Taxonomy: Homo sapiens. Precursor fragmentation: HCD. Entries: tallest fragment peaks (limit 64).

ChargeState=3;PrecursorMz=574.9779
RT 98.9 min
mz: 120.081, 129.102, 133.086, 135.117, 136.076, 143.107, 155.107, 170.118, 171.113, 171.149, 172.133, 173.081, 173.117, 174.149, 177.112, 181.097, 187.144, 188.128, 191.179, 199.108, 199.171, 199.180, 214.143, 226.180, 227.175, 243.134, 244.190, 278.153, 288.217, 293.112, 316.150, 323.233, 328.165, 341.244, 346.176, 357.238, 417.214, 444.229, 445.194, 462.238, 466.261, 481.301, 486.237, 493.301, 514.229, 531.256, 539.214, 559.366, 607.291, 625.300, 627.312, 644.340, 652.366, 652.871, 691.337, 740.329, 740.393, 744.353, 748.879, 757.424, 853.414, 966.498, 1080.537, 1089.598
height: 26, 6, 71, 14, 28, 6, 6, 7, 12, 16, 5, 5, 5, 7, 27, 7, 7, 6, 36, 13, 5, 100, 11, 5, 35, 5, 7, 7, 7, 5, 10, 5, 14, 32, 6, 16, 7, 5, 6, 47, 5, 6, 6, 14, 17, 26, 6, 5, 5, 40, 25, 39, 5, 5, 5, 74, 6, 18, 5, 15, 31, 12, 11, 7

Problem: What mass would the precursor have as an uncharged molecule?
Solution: 1721.912 Da, which is the difference m/z − 1.00728 multiplied by 3.

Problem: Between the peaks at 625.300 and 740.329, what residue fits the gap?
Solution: The observed gap, 115.029, agrees with the residue mass of aspartate (D), 115.027.

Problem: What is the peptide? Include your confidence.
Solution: IIPTFANLIDYPSMK [99%]

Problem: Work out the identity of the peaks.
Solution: 120.08 (imm. F), 129.10 (y1-H2O), 136.08 (imm. Y), 171.11 (int(PT-CO)), 181.10 (int(PT-H2O)), 199.11 (int(PT)), 199.18 (a2), 227.18 (b2), 278.15 (y2), 328.17 (int(PTF-H2O)), 346.18 (int(PTF)), 417.21 (int(PTFA)), 444.23 (y4-H2O), 462.24 (y4), 531.26 (int(PTFAN)), 607.29 (y5-H2O), 625.30 (y5), 644.34 (int(PTFANL)), 691.34 (y12-H2O^2), 740.33 (y6), 740.39 (b7-NH3), 748.88 (y13^2), 757.42 (b7), 853.41 (y7), 966.50 (y8), 1080.54 (y9)

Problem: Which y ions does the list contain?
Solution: y2, y4, y5, y6, y7, y8, y9 and y13.

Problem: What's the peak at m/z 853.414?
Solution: Ion y7 is the peak at m/z 853.414: the last 7 residues (IDYPSMK), charge 1+.